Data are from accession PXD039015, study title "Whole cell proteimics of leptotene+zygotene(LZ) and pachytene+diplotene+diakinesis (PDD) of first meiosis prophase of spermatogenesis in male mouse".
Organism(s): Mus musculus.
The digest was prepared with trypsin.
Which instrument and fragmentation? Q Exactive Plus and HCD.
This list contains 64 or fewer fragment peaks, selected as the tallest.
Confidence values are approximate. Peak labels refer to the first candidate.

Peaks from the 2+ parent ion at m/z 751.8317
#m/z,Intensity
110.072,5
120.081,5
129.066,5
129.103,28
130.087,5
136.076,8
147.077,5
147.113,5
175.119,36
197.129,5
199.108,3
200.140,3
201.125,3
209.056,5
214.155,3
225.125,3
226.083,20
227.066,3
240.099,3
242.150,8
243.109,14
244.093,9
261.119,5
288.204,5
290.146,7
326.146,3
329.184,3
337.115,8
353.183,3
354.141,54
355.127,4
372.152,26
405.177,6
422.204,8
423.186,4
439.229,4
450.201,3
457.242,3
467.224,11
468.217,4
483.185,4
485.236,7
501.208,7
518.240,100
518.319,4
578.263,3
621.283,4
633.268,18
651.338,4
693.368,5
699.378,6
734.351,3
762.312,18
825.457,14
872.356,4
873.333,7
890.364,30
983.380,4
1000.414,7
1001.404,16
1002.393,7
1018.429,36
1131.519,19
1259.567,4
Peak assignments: 175.119 y1 +R, 290.146 y2 +D, 518.240 y4 +PM, 633.268 y5 +D, 762.312 y6 +E, 890.364 y7 +Q, 1018.429 y8 +Q, 1131.519 y9 +L, 1259.567 y10 +Q, 244.093 b2 +EN, 372.152 b3 +Q, 485.236 b4 +L, 501.208 y4-NH3, 872.356 y7-H2O, 1000.414 y8-H2O, 1001.404 y8-NH3, 621.283 y10-H2O++, 226.083 b2-H2O, 227.066 b2-NH3, 354.141 b3-H2O, 355.127 b3-NH3, 467.224 b4-H2O, 457.242 a4, 214.155 internal QL-CO, 242.150 internal QL, 243.109 internal NQ
Possible identities:
* ENQLQQEDPMDR (99%)
Chemical formula: C59H95N19O25S; Calculated monoisotopic mass: 1501.6467 Da; Precursor mass error: +1.4 ppm; Intensity explained: 70%; Species: Mus musculus; Observed mass: 1501.649 Da